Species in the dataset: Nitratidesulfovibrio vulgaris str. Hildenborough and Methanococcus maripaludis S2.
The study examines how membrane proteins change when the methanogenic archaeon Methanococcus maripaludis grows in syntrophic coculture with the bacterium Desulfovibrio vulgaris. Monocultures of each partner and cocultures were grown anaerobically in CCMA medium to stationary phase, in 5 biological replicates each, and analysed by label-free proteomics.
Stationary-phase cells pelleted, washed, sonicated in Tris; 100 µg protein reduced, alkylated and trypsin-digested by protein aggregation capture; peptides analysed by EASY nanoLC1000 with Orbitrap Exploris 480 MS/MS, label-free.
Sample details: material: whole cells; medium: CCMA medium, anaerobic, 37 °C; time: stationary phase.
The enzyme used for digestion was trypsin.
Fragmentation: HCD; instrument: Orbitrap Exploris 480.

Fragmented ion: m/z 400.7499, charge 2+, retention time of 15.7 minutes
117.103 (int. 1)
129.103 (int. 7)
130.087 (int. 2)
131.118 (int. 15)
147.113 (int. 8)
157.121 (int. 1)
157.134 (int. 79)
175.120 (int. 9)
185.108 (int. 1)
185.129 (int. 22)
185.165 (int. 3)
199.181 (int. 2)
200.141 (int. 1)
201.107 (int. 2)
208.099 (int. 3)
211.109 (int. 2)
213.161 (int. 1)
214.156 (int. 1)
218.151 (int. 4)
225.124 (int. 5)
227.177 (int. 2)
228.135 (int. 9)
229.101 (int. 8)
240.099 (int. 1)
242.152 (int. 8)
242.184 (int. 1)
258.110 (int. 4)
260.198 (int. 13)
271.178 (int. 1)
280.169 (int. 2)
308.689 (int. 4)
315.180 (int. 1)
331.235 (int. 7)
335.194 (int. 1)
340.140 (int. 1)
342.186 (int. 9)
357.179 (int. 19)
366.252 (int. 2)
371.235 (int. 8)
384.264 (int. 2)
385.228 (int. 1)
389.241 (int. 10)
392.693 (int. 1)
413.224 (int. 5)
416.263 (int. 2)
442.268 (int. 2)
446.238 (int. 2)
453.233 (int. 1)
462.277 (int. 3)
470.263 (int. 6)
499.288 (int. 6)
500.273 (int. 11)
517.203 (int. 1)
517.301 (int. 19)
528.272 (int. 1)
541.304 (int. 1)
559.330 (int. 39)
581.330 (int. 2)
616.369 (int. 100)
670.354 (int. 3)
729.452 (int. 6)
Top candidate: AIVQELK [0.99]
Modifications: none | Theoretical neutral mass: 799.4804 Da | Precursor mass error: +6.1 ppm | Precursor neutral mass: 799.485 Da | Residues the ladder does not order: none
Labelled peaks: 616.369 y5; 157.134 a2; 185.129 b2; 517.301 y4; 357.179 internal VQE; 260.198 y2; 500.273 y4-NH3; 389.241 y3; 228.135 internal VQ; 147.113 y1; 129.103 y1-H2O; 499.288 y4-H2O; 729.452 y6; 470.263 internal IVQE; 308.689 y5²⁺; 258.110 internal QE; 185.165 internal IV-CO; 130.087 y1-NH3; 213.161 internal IV; 240.099 internal QE-H2O; 541.304 b5; 200.141 internal VQ-CO